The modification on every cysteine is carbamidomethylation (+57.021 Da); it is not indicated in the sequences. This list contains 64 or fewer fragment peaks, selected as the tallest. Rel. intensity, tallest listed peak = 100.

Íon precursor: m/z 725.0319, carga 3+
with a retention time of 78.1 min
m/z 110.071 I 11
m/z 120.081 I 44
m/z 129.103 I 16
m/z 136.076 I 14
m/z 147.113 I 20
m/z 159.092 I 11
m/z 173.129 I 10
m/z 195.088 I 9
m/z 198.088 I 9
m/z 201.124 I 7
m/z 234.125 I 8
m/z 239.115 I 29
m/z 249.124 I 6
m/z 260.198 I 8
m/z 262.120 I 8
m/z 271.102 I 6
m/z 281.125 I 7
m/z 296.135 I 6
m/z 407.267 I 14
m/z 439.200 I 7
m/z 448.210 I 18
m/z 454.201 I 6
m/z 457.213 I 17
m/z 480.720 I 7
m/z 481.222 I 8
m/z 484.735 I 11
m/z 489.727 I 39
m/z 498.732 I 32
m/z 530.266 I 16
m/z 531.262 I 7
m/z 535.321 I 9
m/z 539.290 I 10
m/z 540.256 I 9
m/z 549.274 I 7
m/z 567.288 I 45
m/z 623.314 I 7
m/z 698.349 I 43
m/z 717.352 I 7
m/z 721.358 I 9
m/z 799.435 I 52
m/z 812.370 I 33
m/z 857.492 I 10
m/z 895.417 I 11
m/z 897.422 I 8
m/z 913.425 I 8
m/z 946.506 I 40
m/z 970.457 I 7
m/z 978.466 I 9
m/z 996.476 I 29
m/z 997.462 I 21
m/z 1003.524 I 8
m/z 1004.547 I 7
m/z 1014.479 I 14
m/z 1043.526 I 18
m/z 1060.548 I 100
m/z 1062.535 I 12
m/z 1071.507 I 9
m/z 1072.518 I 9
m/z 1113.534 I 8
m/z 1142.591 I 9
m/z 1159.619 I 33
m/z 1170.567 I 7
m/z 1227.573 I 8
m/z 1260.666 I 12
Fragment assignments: y8 1060.548 | y6 799.435 | b6 567.288 | imm F 120.081 | y7 946.506 | b8 812.370 | y9 1159.619 | b10-H2O^2 498.732 | b2 239.115 | b10-H2O 996.476 | y1 147.113 | b9-H2O^2 448.210 | y8-NH3 1043.526 | b9^2 457.213 | y1-H2O 129.103 | imm Y 136.076 | b10 1014.479 | y3 407.267 | y10 1260.666 | imm H 110.071 | b9-H2O 895.417 | int TV-CO 173.129 | int HG 195.088 | y4 535.321 | y9-NH3 1142.591 | y2 260.198 | b9 913.425 | b12 1227.573 | int NF-CO 234.125 | int NF 262.120 | b11 1113.534 | int TV 201.124 | b6-H2O 549.274 | int YQF 439.200 | b5 454.201 | b3 296.135 | int FT 249.124
Best match: THGTGIMNTTVNFTYQFLK
Estimated confidence: high
PTMs: none
Molecular formula: C98H149N25O29S
Calculated monoisotopic mass: 2172.0674 Da
Share of listed intensity explained: 70%
Taxon: Mus musculus
Residues whose order the peaks leave open: T1-H2, T4-G5, M7-N8, T14-Y15

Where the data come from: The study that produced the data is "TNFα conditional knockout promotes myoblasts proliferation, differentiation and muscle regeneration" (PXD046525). Source organism: Mus musculus. Conditions of this sample: material: primary myoblasts; genotype: floxed control (Tnf flox); time: 2 days differentiation; extract: nuclear protein fraction. The peptides come from proteins digested with trypsin. The mass spectrometer used was Orbitrap Exploris 480, with HCD as the fragmentation method.